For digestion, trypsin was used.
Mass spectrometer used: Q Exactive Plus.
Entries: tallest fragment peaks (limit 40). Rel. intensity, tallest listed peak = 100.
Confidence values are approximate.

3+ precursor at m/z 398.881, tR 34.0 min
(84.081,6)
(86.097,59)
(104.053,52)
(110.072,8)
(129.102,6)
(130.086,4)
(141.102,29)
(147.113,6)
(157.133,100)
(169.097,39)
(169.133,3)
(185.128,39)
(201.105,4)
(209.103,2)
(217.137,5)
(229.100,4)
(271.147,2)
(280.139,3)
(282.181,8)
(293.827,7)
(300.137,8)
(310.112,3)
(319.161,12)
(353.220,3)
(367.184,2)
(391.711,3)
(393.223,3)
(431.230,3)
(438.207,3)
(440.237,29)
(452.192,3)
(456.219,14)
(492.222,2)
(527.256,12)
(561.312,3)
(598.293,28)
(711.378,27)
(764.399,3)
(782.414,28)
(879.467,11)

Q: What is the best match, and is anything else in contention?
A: AIMPAIAAHGDK
P(correct): 99%
Other contenders: none found

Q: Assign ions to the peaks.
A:
157.133	a2
86.097	Imm-L/I
104.053	Imm-M
169.097	PA internal
185.128	b2
440.237	y9^2
141.102	PA-CO internal
598.293	y6
782.414	y8
711.378	y7
456.219	y4
319.161	y3
527.256	y5
879.467	y9
300.137	MPA internal
110.072	Imm-H
282.181	PAI internal
293.827	y9^3
84.081	Imm-K-NH3
129.102	y1-H2O
147.113	y1
201.105	MP-CO internal
229.100	MP internal
130.086	y1-NH3
353.220	PAIA internal
561.312	PAIAAH internal
438.207	y4-H2O
280.139	AAH internal
431.230	y9-H2O^2
391.711	y8^2
310.112	HGD internal
764.399	y8-H2O
393.223	IAAH internal
209.103	AH internal